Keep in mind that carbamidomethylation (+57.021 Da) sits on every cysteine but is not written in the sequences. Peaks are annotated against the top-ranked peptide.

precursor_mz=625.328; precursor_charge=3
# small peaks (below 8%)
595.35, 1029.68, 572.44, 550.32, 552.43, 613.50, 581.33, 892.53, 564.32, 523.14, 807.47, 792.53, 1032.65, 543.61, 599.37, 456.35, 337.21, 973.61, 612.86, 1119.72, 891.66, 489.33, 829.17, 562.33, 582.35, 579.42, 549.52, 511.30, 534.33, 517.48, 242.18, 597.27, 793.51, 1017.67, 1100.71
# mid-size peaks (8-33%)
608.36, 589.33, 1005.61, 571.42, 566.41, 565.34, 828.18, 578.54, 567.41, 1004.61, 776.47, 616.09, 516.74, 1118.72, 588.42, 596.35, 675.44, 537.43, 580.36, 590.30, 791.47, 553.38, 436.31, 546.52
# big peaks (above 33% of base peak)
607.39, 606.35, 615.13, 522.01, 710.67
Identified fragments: no assignments
What it could be: not identified

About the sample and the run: organism=Homo sapiens. The sample: material: carotid atherosclerotic plaque tissue; clinical group: carotid atherosclerosis; method: SDS-PAGE in-gel tryptic digest, label-free LC-MS/MS; fraction: gel band 16. The enzyme used for digestion was trypsin. Fragmentation by CID. The fragment scans are low resolution (about ±0.5 m/z).